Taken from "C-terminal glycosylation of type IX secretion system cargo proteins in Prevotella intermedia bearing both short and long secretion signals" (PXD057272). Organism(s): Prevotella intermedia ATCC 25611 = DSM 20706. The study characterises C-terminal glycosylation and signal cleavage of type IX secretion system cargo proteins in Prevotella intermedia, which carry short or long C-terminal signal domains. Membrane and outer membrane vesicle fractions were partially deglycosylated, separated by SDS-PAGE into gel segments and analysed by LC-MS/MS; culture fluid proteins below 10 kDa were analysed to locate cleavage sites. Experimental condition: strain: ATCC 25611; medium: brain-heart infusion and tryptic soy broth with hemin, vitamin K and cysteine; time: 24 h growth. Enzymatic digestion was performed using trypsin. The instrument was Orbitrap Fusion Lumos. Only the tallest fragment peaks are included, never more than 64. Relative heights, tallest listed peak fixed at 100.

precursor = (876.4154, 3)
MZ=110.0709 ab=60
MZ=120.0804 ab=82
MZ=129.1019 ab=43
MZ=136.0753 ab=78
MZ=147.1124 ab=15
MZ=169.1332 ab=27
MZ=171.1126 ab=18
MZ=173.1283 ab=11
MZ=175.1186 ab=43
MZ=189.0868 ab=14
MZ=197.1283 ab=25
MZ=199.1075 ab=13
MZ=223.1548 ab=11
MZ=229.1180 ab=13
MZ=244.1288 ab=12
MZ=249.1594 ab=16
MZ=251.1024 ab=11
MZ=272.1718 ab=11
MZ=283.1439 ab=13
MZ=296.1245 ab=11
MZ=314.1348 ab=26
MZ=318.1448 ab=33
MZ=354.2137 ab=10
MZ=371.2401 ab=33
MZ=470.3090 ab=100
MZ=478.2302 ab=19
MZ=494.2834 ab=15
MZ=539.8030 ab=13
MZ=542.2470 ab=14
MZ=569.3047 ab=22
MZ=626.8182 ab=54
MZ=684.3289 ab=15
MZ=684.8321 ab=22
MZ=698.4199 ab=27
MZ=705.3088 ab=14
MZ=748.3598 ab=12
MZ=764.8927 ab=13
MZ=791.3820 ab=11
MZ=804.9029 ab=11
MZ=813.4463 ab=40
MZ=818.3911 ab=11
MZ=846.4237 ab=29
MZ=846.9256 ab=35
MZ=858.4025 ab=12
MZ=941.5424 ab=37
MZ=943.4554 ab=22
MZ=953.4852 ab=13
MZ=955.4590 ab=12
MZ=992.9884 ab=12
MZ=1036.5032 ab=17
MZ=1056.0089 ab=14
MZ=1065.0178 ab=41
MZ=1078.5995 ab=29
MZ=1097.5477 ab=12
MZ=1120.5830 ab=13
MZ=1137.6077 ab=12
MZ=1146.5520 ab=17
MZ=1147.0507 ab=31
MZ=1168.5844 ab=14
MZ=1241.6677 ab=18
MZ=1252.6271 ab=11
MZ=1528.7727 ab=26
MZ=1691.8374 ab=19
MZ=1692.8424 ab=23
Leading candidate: STFYGSVNYLQDDGITVASDYRR
Assignment confidence: confident, 99%
Mods: none
Molecular formula: C115H171N31O40
Error: -2.1 ppm
Share of listed intensity explained: 40%
Backbone bonds with an ion: 13 of 22
Precursor neutral mass: 2626.224 Da
Residues whose order the peaks leave open: S1-T2, N8-Y9, G14-D20, Y21-R22
Explained peaks: y1 at 175.1186 | y3 at 494.2834 | y10 at 1137.6077 | y10++ at 569.3047 | y11 at 1252.6271 | y11++ at 626.8182 | y12++ at 684.3289 | y13++ at 748.3598 | y14++ at 804.9029 | y16++ at 943.4554 | y17++ at 992.9884 | y18++ at 1036.5032 | y19++ at 1065.0178 | y20++ at 1146.5520 | b2 at 189.0868 | y10-NH3 at 1120.5830 | y19-H2O++ at 1056.0089 | b3-H2O at 318.1448 | internal GSV at 244.1288 | immonium F at 120.0804 | immonium Y at 136.0753 | y12++ 13C at 684.8321 | y20++ 13C at 1147.0507